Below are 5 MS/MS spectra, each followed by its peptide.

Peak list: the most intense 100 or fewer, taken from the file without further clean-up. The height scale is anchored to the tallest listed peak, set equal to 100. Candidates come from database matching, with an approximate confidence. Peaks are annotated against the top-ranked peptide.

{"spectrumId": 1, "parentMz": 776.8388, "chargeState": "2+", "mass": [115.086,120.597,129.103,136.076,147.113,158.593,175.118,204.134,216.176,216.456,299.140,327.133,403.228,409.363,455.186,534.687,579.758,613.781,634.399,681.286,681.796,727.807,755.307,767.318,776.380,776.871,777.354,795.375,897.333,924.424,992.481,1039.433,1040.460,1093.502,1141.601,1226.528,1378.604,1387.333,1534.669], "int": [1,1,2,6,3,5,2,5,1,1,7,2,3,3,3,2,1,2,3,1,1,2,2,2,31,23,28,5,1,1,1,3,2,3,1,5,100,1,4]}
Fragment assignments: 129.10 -> y1-18; 147.11 -> y1; 204.13 -> y2; 403.23 -> y4; 455.19 -> int. PGGQD; 681.29 -> y14-17^2; 795.38 -> y8; 924.42 -> y9; 1378.60 -> y14
Best hit: SSPGGQDEGGFMAQGK 90%

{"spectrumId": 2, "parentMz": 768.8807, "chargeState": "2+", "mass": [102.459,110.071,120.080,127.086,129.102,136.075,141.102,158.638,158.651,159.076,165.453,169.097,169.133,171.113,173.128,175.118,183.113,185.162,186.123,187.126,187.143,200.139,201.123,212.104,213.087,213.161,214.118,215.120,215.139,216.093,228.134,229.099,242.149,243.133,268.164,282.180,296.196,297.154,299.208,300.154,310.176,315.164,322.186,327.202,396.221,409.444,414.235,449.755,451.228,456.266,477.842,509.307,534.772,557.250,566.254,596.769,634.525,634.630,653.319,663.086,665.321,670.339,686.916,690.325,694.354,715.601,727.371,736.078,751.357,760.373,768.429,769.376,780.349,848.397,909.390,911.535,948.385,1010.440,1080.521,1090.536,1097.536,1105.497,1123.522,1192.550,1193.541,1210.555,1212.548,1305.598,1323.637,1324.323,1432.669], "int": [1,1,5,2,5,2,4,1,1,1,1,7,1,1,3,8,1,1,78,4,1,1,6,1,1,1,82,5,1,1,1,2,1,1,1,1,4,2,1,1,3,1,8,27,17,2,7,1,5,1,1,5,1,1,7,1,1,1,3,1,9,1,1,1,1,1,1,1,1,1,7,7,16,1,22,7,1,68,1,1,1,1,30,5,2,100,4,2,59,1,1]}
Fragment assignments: 120.08 -> imm(F); 173.13 -> int. IS-28; 175.12 -> y1; 183.11 -> int. IS-18; 186.12 -> a2; 187.13 -> a2 isotope; 187.14 -> int. LT-28; 201.12 -> int. IS; 214.12 -> b2; 215.12 -> b2 isotope; 215.14 -> int. LT; 299.21 -> a3; 310.18 -> b3-17; 322.19 -> y2; 327.20 -> b3; 396.22 -> b4-18; 414.24 -> b4; 451.23 -> y3; 509.31 -> b5-18; 566.25 -> y4; 653.32 -> y11-18^2; 665.32 -> y5; 780.35 -> y6; 909.39 -> y7; 1010.44 -> y8; 1123.52 -> y9; 1192.55 -> y10-18; 1210.56 -> y10; 1323.64 -> y11
Best hit: NVISLTEDVDEFR 99%

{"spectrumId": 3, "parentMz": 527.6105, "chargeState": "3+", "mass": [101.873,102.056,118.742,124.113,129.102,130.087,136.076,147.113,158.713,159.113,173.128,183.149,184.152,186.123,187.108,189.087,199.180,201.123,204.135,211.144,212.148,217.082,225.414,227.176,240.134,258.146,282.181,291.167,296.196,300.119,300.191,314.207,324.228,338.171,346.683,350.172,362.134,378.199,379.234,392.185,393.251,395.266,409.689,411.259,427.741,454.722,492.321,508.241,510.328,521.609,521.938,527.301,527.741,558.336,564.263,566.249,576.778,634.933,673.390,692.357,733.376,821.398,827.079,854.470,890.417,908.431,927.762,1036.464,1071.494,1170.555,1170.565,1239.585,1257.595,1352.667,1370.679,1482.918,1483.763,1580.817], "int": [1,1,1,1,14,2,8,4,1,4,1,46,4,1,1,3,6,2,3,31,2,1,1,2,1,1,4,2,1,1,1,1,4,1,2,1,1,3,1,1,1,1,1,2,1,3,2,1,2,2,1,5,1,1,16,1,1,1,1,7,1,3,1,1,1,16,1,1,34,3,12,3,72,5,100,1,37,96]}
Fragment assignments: 102.06 -> imm(E); 129.10 -> y1-18; 130.09 -> y1-17; 136.08 -> imm(Y); 147.11 -> y1; 173.13 -> int. IS-28; 183.15 -> a2; 184.15 -> a2 isotope; 186.12 -> y2-18; 187.11 -> y2-17; 189.09 -> int. SE-28; 199.18 -> int. LI-28; 201.12 -> int. IS; 204.14 -> y2; 211.14 -> b2; 212.15 -> b2 isotope; 217.08 -> int. SE; 227.18 -> int. LI; 240.13 -> int. EK-18; 258.15 -> int. EK; 282.18 -> int. ISV-18; 291.17 -> y3; 296.20 -> int. LIS-18; 300.19 -> int. ISV; 314.21 -> int. LIS; 324.23 -> b3; 338.17 -> y7-17^2; 346.68 -> y7^2; 350.17 -> int. SVY; 378.20 -> y4; 393.25 -> b4-18; 411.26 -> b4; 454.72 -> y9^2; 492.32 -> b5-18; 508.24 -> int. YSEK; 510.33 -> b5; 521.61 -> prec-18^3; 521.94 -> prec-18^3 isotope; 564.26 -> y6; 576.78 -> y11-18^2; 673.39 -> b6; 692.36 -> y7; 733.38 -> y14-18^2; 821.40 -> y8; 890.42 -> y9-18; 908.43 -> y9; 1071.49 -> y10; 1170.57 -> y11; 1239.59 -> y12-18; 1257.60 -> y12; 1352.67 -> y13-18; 1370.68 -> y13; 1483.76 -> y14; 1580.82 -> prec
Best hit: PLISVYSEKGESSGK 90%

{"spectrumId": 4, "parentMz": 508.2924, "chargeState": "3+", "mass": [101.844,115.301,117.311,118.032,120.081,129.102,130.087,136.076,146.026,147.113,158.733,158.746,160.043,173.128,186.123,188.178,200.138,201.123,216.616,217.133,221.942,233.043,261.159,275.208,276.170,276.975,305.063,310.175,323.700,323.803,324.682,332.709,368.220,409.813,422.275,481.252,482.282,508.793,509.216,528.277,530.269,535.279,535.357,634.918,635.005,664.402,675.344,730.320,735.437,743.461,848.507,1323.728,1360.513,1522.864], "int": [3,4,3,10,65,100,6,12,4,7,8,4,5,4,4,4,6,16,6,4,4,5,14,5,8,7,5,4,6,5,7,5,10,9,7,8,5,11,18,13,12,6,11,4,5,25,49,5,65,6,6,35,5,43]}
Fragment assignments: 120.08 -> imm(F); 129.10 -> y1-18; 130.09 -> y1-17; 147.11 -> y1; 200.14 -> b2; 261.16 -> int. FL; 275.21 -> y2; 276.17 -> int. FK; 323.70 -> y5-18^2; 332.71 -> y5^2; 368.22 -> y6^2; 422.28 -> y3; 528.28 -> b5; 535.36 -> y4; 664.40 -> y5; 675.34 -> b6; 735.44 -> y6; 848.51 -> y7; 1323.73 -> y11; 1522.86 -> prec
Best hit: AKVNDFLAEIFKK 99%

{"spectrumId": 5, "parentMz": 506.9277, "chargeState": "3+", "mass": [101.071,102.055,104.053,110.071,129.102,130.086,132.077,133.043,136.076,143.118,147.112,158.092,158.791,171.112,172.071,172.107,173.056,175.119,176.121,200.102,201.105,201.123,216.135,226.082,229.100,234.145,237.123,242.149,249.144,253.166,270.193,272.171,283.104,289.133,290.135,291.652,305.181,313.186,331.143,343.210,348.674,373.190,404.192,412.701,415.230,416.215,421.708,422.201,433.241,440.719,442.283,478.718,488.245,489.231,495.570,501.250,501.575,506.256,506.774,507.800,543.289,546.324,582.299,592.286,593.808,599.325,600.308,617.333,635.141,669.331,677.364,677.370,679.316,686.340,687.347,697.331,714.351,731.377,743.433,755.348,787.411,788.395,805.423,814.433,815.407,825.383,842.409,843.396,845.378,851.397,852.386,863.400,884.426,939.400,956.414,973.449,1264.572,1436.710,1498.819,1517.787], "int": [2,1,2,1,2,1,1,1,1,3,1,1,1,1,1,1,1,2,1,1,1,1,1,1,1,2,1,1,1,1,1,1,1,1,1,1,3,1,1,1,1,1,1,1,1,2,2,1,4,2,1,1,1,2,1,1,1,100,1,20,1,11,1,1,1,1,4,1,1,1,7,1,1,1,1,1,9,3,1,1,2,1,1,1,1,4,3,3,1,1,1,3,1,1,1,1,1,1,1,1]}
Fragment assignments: 101.07 -> imm(Q); 104.05 -> imm(M); 129.10 -> y1-18; 130.09 -> y1-17; 147.11 -> y1; 172.07 -> int. GN; 172.11 -> int. QA-28; 173.06 -> int. DG; 200.10 -> int. QA; 216.14 -> y2-18; 234.15 -> y2; 242.15 -> int. LQ; 253.17 -> b2-17; 270.19 -> b2; 291.65 -> b6-18^2; 305.18 -> y3; 313.19 -> int. LQA; 348.67 -> b7-18^2; 373.19 -> int. QML; 412.70 -> b8-18^2; 415.23 -> y4-18; 416.22 -> y4-17; 421.71 -> b8^2; 433.24 -> y4; 478.72 -> b9-17^2; 501.25 -> prec-17^3; 543.29 -> b5; 546.32 -> y5; 582.30 -> b6-18; 600.31 -> b6; 677.36 -> y6; 697.33 -> b7-17; 714.35 -> b7; 787.41 -> y7-18; 788.40 -> y7-17; 805.42 -> y7; 825.38 -> b8-17; 842.41 -> b8; 973.45 -> b9
Best hit: LRDGTGNQMLQASK 99%

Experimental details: The sample derives from Homo sapiens. The proteins had been digested by trypsin. Note that the instrument was Q Exactive Plus. Processing: isotope clusters collapsed and converted to charge 1; other peaks left as measured.